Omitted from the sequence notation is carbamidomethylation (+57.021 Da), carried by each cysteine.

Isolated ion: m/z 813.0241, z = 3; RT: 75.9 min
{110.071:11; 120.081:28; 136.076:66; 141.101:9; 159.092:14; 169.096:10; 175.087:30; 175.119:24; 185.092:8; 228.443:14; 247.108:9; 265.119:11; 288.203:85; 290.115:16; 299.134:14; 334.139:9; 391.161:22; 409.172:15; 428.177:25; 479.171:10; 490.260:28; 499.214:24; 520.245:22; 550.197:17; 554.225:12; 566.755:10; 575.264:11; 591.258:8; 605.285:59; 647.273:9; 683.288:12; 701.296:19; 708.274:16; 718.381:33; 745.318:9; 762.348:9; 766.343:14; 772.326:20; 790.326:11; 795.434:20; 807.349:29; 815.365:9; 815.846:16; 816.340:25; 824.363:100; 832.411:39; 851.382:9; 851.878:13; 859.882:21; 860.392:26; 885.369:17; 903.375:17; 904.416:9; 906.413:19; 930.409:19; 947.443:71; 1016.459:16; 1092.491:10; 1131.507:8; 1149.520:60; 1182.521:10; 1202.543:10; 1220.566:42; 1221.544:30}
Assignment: GSYTYFAPSNEAW[+15.9949]DNLDSDIR (good, 90%)
Calculated mass: 2436.0506 Da; Mass error: -0.1 ppm; Intensity explained: 73%; Bonds covered: 12 of 20; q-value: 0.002; Precursor neutral mass: 2436.050 Da; Residues whose order the peaks leave open: G1-T4, Y5-F6, P8-E11, S18-D19
Matched peaks:
Imm-F: 120.081
Imm-Y: 136.076
AP-CO internal: 141.101
Imm-W: 159.092
AP internal: 169.096
y(1): 175.119
PS internal: 185.092
YT-H2O internal: 247.108
YT internal: 265.119
y(2): 288.203
b(3)-H2O: 290.115
PSN internal: 299.134
b(4)-H2O: 391.161
b(4): 409.172
PSNE internal: 428.177
y(4): 490.260
PSNEA internal: 499.214
b(5)-H2O: 554.225
y(9)-NH3++: 566.755
y(9)++: 575.264
y(5): 605.285
b(6)-H2O: 701.296
y(6): 718.381
a(7): 762.348
b(7)-H2O: 772.326
b(7): 790.326
precursor-NH3+++: 807.349
y(14)-H2O++: 815.365
y(14)-NH3++: 815.846
y(14)++: 824.363
y(7): 832.411
y(15)-NH3++: 851.382
y(15)-NH3++ iso1: 851.878
y(15)++: 859.882
y(8)-NH3: 930.409
y(8): 947.443
y(9)-H2O: 1131.507
y(9): 1149.520
y(10)-H2O: 1202.543
y(10): 1220.566

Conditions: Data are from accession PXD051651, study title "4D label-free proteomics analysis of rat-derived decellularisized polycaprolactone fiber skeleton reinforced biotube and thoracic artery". Material from Rattus norvegicus was analysed. Decellularized scaffolds trypsin-digested; peptides separated on EASY-nLC 1000 nano-UHPLC, NSI ionization, analysed label-free (4D) on Orbitrap Exploris 480. Sample details: material: decellularized polycaprolactone fiber reinforced biotube. Cleaved with trypsin. The peptide ions were fragmented by HCD.